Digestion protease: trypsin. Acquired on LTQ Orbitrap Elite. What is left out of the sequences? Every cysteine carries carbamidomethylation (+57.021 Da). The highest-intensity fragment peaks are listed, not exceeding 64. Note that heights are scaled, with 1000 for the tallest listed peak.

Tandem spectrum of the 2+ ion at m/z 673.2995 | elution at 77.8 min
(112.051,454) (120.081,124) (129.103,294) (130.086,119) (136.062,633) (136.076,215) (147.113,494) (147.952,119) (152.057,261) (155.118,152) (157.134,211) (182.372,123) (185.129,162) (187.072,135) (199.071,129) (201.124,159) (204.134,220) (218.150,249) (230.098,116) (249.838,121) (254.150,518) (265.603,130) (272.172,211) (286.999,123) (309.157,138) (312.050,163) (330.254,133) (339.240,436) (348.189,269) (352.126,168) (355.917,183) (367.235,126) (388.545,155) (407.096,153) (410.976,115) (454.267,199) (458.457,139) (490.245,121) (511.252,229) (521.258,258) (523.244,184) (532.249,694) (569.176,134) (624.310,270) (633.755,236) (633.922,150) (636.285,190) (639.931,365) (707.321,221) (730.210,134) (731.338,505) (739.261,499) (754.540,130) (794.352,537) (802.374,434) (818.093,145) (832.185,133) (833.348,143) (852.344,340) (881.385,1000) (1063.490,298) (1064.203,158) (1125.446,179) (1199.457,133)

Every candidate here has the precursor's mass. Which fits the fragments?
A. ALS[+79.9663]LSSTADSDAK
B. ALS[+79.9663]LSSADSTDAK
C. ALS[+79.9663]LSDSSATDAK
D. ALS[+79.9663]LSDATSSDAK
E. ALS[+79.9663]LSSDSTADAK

It is B, ALS[+79.9663]LSSADSTDAK.

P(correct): 99%
Fragment annotation:
| m/z | ion |
|---|---|
| 129.10 | y1-H2O |
| 130.09 | y1-NH3 |
| 147.11 | y1 |
| 157.13 | a2 |
| 185.13 | b2 |
| 201.12 | y2-NH3 |
| 218.15 | y2 |
| 254.15 | b3-H3PO4 |
| 352.13 | b3 |
| 367.24 | b4-H3PO4 |
| 454.27 | b5-H3PO4 |
| 521.26 | y5 |
| 532.25 | y11-H3PO4(2+) |
| 624.31 | parent-H3PO4(2+) |
| 636.29 | y6 |
| 707.32 | y7 |
| 794.35 | y8 |
| 881.39 | y9 |
| 1063.49 | y11-H3PO4 |